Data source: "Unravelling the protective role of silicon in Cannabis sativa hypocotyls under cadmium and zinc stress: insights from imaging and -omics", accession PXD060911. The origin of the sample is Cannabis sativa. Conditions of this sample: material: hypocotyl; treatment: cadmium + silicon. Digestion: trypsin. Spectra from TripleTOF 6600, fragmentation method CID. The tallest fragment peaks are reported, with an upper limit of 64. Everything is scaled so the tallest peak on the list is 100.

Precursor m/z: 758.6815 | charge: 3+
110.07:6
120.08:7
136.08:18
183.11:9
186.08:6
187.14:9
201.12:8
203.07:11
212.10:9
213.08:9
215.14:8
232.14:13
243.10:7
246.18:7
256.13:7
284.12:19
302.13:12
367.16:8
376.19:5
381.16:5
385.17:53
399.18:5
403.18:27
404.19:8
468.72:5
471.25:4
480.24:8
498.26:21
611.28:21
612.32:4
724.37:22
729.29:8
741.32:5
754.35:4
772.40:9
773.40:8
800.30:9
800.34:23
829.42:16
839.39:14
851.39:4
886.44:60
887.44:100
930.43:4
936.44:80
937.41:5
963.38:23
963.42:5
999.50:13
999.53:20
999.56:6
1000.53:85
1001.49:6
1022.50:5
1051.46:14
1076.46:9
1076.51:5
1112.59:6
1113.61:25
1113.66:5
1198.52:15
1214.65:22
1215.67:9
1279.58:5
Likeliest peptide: FGHGDSQAYLFDPDIYTDGR
Reliability: 0.99
Formula: C102H140N26O34
Calculated monoisotopic mass: 2273.0025 Da
Precursor error: +8.9 ppm
Share of listed intensity explained: 29%
Backbone bonds with an ion: 11 of 19
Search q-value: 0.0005
Interpreted peaks: 110.07: immonium H | 120.08: immonium F | 136.08: immonium Y | 232.14: y2 | 381.16: b4-H2O | 399.18: b4 | 468.72: y8^2 | 611.28: y5 | 724.37: y6 | 729.29: b7 | 800.34: b8 | 839.39: y7 | 936.44: y8 | 963.38: b9 | 1051.46: y9 | 1076.46: b10 | 1198.52: y10